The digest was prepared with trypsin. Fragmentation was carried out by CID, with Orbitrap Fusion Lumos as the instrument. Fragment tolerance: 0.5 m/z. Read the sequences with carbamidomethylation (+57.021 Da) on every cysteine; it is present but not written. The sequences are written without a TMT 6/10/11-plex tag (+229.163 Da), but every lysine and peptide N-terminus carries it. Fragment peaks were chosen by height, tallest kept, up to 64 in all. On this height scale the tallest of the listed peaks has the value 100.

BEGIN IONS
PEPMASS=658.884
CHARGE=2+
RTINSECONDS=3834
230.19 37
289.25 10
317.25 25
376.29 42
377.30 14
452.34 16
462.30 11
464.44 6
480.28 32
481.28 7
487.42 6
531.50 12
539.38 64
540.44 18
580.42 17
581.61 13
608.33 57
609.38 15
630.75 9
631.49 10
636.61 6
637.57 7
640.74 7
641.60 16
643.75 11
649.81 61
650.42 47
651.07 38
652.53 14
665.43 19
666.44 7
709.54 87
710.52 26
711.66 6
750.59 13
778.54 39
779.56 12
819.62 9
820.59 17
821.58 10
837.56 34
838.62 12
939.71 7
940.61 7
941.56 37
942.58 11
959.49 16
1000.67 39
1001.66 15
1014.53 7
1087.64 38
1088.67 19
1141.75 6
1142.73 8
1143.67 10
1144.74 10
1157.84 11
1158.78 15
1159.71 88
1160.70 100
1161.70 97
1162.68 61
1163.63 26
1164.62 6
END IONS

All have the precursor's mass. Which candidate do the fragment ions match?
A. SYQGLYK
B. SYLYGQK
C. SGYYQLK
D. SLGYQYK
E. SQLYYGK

A

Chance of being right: 99%
Fragment annotation: 376.29 = y1 | 539.38 = y2 | 652.53 = y3 | 709.54 = y4 | 837.56 = y5 | 1000.67 = y6 | 317.25 = b1 | 480.28 = b2 | 608.33 = b3 | 665.43 = b4 | 778.54 = b5 | 941.56 = b6 | 462.30 = b2-H2O | 289.25 = a1 | 452.34 = a2 | 580.42 = a3 | 649.81 = p-H2O++ | 377.30 = y1 M+1 | 481.28 = b2 M+1 | 540.44 = y2 M+1 | 609.38 = b3 M+1 | 666.44 = b4 M+1 | 710.52 = y4 M+1 | 779.56 = b5 M+1 | 838.62 = y5 M+1 | 942.58 = b6 M+1 | 1001.66 = y6 M+1